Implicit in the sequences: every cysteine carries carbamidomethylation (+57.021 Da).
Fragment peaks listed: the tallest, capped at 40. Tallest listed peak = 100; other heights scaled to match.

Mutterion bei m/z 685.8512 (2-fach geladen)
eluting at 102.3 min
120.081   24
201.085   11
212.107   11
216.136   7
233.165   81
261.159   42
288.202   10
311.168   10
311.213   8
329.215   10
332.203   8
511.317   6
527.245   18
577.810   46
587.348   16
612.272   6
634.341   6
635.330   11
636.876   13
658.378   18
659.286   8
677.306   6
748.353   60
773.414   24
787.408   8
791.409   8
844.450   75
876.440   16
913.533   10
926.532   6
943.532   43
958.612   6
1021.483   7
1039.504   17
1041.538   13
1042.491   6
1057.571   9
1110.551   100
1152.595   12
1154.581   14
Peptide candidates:
  TDPNVADAVAELR (prob. 0.99)
Modifications: none
Precursor neutral mass: 1369.688 Da
Residues whose order the peaks leave open: N4-V5, D7-A8, V9-E11, L12-R13
Ions assigned: 288.202 = y2 | 587.348 = y5 | 773.414 = y7 | 844.450 = y8 | 1057.571 = y10 | 577.810 = y11++ | 635.330 = y12++ | 527.245 = b5

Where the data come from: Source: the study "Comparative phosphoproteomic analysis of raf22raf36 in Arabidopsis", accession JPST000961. Taxonomy: Arabidopsis thaliana. Digest: trypsin. Analysis was carried out on TripleTOF 5600.